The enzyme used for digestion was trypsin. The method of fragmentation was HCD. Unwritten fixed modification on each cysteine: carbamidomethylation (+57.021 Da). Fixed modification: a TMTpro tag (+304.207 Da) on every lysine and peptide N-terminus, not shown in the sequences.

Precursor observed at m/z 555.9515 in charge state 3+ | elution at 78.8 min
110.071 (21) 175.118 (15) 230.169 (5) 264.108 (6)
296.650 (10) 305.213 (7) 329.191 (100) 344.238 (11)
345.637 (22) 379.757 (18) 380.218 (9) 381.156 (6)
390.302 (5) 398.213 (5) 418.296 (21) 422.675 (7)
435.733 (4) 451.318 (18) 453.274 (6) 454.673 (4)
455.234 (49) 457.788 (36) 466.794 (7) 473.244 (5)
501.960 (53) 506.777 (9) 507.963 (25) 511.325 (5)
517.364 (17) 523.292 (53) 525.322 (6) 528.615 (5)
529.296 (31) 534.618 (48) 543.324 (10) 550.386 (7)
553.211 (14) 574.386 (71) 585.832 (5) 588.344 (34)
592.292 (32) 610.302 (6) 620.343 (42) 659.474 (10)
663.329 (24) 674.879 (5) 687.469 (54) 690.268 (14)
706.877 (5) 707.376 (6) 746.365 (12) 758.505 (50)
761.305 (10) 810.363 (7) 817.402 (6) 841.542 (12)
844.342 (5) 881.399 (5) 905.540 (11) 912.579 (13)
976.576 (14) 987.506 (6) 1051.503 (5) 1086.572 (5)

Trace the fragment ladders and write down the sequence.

Neutral precursor mass: 1664.833 Da, from m/z 555.9515 at charge 3+.

y series | from C-terminus | start H2O + H+ (19.018):
y1 175.118: +156.100 = R
y3 329.191: +154.073 = perhaps G + P (order unknown)
y? 553.211: +224.020 = unidentified residues
y? 690.268: +137.057 = H
y? 761.305: +71.037 = A
Subtracting the last y ion from MH+: 904.53 = unidentified residues

b series read N-terminus first; origin at a proton (1.007):
b1 418.296: +417.289 = L/I with the terminal +304.21
b2 517.364: +99.068 = V
b3 574.386: +57.022 = G
b4 687.469: +113.083 = L/I
b5 758.505: +71.036 = A
b6 905.540: +147.035 = M(+15.99)
b7 976.576: +71.036 = A

The steps fix LVGLAM(+15.99)AH[gap 224.020][gap 154.073]R, where a mass stands for residues that they leave open. L is written for L/I.

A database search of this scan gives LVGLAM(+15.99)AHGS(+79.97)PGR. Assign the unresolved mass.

GS(+79.97) accounts for the 224.020 gap (calc. 224.020).
PG accounts for the 154.073 gap (calc. 154.074).
The whole peptide comes to 1664.839 Da, against 1664.833 measured.

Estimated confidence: confident
Fragment matches: [(110.071, "immonium H"), (175.118, "y1"), (296.650, "y6-H3PO4(2+)"), (305.213, "tag ion"), (329.191, "y3"), (345.637, "y6(2+)"), (381.156, "y7(2+)"), (390.302, "a1"), (398.213, "y4-H3PO4"), (418.296, "b1"), (422.675, "y8-CH4SO(2+)"), (454.673, "y8(2+)"), (455.234, "y5-H3PO4"), (517.364, "b2"), (523.292, "prec-H3PO4(3+)"), (534.618, "prec-CH4SO(3+)"), (553.211, "y5"), (574.386, "b3"), (585.832, "b9(2+)"), (592.292, "y6-H3PO4"), (620.343, "b10-H3PO4(2+)"), (659.474, "a4"), (663.329, "y7-H3PO4"), (687.469, "b4"), (690.268, "y6"), (746.365, "b12(2+)"), (758.505, "b5"), (761.305, "y7"), (810.363, "y8-H3PO4"), (841.542, "b6-CH4SO"), (844.342, "y8-CH4SO"), (881.399, "y9-H3PO4"), (905.540, "b6"), (912.579, "b7-CH4SO"), (976.576, "b7"), (1051.503, "y11-H3PO4")]